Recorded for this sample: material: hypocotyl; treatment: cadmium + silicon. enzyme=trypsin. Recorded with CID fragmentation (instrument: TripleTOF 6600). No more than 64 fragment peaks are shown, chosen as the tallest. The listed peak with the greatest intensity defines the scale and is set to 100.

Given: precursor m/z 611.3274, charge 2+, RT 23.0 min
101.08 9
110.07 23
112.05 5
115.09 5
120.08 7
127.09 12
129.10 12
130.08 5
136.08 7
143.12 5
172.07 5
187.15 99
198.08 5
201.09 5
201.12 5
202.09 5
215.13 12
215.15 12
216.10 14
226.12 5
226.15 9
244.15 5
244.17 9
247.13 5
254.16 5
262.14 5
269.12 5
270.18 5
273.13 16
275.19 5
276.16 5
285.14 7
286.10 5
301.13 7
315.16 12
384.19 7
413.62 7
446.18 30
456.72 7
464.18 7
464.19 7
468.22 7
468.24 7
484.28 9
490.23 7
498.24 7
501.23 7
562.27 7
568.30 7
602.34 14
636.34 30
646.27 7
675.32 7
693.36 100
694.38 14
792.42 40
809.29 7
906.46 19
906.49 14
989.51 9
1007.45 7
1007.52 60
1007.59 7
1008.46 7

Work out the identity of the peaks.
468.24 → y4
636.34 → y6
693.36 → y7
792.42 → y8
906.46 → y9
1007.52 → y10
129.10 → y1-H2O
989.51 → y10-H2O
568.30 → b6-H2O
187.15 → a2
216.10 → int. TN
226.12 → int. GPA
315.16 → int. TNV
136.08 → Imm-Y

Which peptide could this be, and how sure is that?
{"TLTNVGPAGTYK": "secure"}

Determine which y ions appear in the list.
y4, y6, y7, y8, y9 and y10.

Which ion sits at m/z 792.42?
The peak at m/z 792.42 comes from y8, that is, the last 8 residues (VGPAGTYK), charge 1+.

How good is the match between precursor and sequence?
The mass error is +0.1 ppm, as the calculated m/z is 611.3273.